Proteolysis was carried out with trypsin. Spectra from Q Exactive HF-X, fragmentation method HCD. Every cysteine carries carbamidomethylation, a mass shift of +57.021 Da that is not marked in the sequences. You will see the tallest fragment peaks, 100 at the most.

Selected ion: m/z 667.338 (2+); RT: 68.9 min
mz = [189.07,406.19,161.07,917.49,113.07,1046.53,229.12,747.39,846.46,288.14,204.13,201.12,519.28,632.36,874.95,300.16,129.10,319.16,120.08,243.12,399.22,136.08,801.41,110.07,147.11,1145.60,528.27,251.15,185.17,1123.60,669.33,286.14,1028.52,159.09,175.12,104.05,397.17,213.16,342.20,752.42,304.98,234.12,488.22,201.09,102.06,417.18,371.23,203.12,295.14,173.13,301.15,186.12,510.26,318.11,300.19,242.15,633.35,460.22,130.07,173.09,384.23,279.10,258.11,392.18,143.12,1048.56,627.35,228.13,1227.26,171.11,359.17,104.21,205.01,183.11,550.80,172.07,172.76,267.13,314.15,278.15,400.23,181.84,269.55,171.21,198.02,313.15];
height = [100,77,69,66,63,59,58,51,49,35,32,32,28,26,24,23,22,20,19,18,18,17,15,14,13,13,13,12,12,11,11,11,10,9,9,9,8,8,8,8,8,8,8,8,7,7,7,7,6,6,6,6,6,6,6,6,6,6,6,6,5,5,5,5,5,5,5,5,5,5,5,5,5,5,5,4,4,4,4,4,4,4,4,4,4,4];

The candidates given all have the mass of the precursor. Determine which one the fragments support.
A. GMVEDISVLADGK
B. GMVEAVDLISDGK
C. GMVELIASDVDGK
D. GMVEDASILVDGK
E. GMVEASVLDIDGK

B (GMVEAVDLISDGK). The counts of b and y ions that match are 9 for A, 15 for B, 10 for C, 9 for D and 11 for E.

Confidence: almost certain
Identified fragments:
  147.11 y1
  204.13 y2
  319.16 y3
  406.19 y4
  519.28 y5
  632.36 y6
  747.39 y7
  846.46 y8
  917.49 y9
  1046.53 y10
  1145.60 y11
  189.07 b2
  288.14 b3
  417.18 b4
  488.22 b5
  129.10 y1-H2O
  186.12 y2-H2O
  1028.52 y10-H2O
  161.07 a2
  460.22 a5
  143.12 int. AV-CO
  171.11 int. AV
  173.09 int. EA-CO
  173.13 int. IS-CO
  183.11 int. IS-H2O
  201.09 int. EA
  201.12 int. IS
  229.12 int. VE
  286.14 int. AVD
  300.16 int. VEA
  342.20 int. DLI
  399.22 int. VEAV
  102.06 immonium E
  104.05 immonium M